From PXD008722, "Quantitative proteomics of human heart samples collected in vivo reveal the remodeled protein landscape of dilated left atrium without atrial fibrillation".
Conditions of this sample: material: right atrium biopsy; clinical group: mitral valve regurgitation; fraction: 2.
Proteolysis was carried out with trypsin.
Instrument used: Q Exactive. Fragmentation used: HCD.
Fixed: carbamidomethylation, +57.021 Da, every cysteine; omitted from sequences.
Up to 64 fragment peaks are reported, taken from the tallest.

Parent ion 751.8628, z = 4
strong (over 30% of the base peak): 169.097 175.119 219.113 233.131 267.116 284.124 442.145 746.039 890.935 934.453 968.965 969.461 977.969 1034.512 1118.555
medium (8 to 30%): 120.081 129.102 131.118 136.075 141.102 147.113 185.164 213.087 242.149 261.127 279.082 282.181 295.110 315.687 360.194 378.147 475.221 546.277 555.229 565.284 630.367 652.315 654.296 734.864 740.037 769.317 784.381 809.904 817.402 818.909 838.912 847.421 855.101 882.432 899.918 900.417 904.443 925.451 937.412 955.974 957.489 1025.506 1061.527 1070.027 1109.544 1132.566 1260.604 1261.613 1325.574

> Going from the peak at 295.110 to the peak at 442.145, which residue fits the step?
The gap comes to 147.035. The residue that fits is methionine (M) with oxidation, residue mass 147.035.

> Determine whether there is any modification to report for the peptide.
The answer is yes: oxidation on M3.

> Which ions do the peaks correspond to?
136.075  imm Y
141.102  internal-PA-CO
169.097  internal-PA
175.119  y1
213.087  internal-DP
233.131  internal-M(ox)I-CO
261.127  internal-M(ox)I
267.116  a2
279.082  internal-MM(ox)
282.181  internal-PAI
284.124  internal-DPA
295.110  b2
315.687  y5^2
360.194  internal-M(ox)IV
378.147  b3-CH4SO
442.145  b3
475.221  internal-M(ox)IVD
546.277  y14^3
555.229  b4
565.284  y15^3
630.367  y5
652.315  y18^3
654.296  b5
734.864  y12^2
746.039  y21^3
769.317  b6
784.381  y22^3
809.904  y14-H2O^2
817.402  y23^3
818.909  y14^2
838.912  y15-NH3^2
847.421  y15^2
855.101  y24^3
882.432  y16-NH3^2
890.935  y16^2
925.451  y17-H2O^2
934.453  y17^2
937.412  b8
968.965  y18-H2O^2
969.461  y18-NH3^2
977.969  y18^2
1025.506  y19-H2O^2
1034.512  y19^2
1070.027  y20^2
1109.544  y21-H2O^2
1118.555  y21^2

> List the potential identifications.
YMM(ox)IVDPAISSSGPAGSYRPYDEGLRR
Assignment confidence: 95%

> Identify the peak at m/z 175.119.
m/z 175.119 is labelled y1, which refers to the last residue (R), charge 1+.

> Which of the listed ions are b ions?
b2, b3, b4, b5, b6 and b8.